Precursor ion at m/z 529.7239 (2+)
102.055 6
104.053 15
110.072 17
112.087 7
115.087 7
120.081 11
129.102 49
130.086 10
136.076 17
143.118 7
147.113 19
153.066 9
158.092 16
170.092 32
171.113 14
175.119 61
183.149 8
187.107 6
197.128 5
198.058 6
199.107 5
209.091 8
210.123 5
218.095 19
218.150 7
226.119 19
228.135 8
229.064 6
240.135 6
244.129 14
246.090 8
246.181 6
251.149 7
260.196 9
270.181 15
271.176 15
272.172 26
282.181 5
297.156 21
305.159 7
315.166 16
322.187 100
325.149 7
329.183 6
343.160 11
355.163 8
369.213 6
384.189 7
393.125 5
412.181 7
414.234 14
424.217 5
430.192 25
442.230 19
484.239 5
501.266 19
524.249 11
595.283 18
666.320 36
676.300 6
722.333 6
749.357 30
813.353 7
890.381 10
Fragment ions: 175.119 (y1 +R), 322.187 (y2 +F), 524.249 (y4 +SD), 595.283 (y5 +A), 666.320 (y6 +A), 813.353 (y7 +M[Oxidation]), 246.090 (b2 +NM), 393.125 (b3 +M[Oxidation]), 158.092 (y1-NH3), 305.159 (y2-NH3), 325.149 (y6-NH3++), 749.357 (y7-CH4SO), 229.064 (b2-NH3), 218.095 (a2), 104.053 (Imm-M), 112.087 (Imm-R-NH3), 120.081 (Imm-F)
Top hit: NMM[Oxidation]AASDFR (confident)
Modified residues: oxidation on M3; Elemental formula: C42H67N13O15S2; Calculated monoisotopic mass: 1057.4321 Da; Intensity explained: 39%; Backbone bonds with an ion: 6 of 8; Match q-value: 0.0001; Protein match: Tubulin beta chain (tub-2, P05220); Residues: 298-306; Precursor neutral mass: 1057.433 Da; Order not shown by the fragments: N1-M2, S6-D7

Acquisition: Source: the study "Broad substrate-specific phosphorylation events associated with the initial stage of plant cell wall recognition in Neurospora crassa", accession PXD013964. The sample is from Neurospora crassa. The sample: strain: FGSC 2489; genotype: wild type; medium: Vogel's salts, pre-grown on 2% sucrose; treatment: glucomannodextrins; dose: 2 mM; time: 2 minute. Proteolysis: trypsin. MS instrument: Q Exactive.